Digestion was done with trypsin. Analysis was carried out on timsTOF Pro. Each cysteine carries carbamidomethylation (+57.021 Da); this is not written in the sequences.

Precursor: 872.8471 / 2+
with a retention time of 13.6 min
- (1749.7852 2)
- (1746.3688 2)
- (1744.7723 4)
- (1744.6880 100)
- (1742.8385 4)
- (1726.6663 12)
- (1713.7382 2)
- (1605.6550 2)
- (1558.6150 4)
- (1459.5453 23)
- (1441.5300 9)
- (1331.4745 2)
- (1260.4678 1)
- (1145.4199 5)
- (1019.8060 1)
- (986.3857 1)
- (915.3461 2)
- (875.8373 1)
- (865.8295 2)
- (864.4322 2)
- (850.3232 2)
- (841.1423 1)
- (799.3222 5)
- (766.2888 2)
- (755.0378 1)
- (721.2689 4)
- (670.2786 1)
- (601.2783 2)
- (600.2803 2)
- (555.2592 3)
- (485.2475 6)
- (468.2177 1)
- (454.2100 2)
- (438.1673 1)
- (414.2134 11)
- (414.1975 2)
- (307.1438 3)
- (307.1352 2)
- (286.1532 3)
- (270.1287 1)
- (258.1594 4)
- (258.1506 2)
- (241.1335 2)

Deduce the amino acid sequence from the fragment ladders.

In neutral form, the 2+ precursor at m/z 872.8471 has a mass of 1743.680 Da.

y series, read from the C-terminus, beginning at water plus a proton (19.018):
y2 307.1438: +288.1260 = perhaps C(+57.02) + K (order unknown)
y3 454.2100: +147.0662 = F
y4 555.2592: +101.0492 = T
y5 670.2786: +115.0194 = D
y6 799.3222: +129.0436 = E
y ion 1145.4199: +346.0977 = perhaps C(+57.02) + W (order unknown)
y ion 1331.4745: +186.0546 = perhaps A + D, or E + G (order unknown)
y ion 1459.5453: +128.0708 = Q
y ion 1558.6150: +99.0697 = V
Intact peptide (MH+) less the final y ion: 186.07 = W

From the N-terminus, the b series, with one proton (1.007) as its origin:
b2 286.1532: +285.1459 = perhaps E + R, or V + W (order unknown)
b3 414.2134: +128.0602 = Q
b4 485.2475: +71.0341 = A
b5 600.2803: +115.0328 = D

Reading, N- to C-terminus: WVQAD<346.0977>EDTF<288.1260> (unresolved stretches are given as masses).

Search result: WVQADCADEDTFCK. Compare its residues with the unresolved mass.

Gap 346.0977 -> C(+57.02)AD (346.095)
Gap 288.1260 -> C(+57.02)K (288.126)
Whole peptide: calculated 1743.687 Da, measured 1743.680.

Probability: 99%
Assigned peaks: 258.1594 -> a2, 286.1532 -> b2, 307.1438 -> y2, 414.1975 -> int. VQAD, 414.2134 -> b3, 454.2100 -> y3, 468.2177 -> b4-NH3, 485.2475 -> b4, 555.2592 -> y4, 600.2803 -> b5, 670.2786 -> y5, 721.2689 -> y12-H2O^2, 799.3222 -> y6, 1145.4199 -> y9, 1260.4678 -> y10, 1331.4745 -> y11, 1441.5300 -> y12-H2O, 1459.5453 -> y12, 1558.6150 -> y13, 1744.6880 -> prec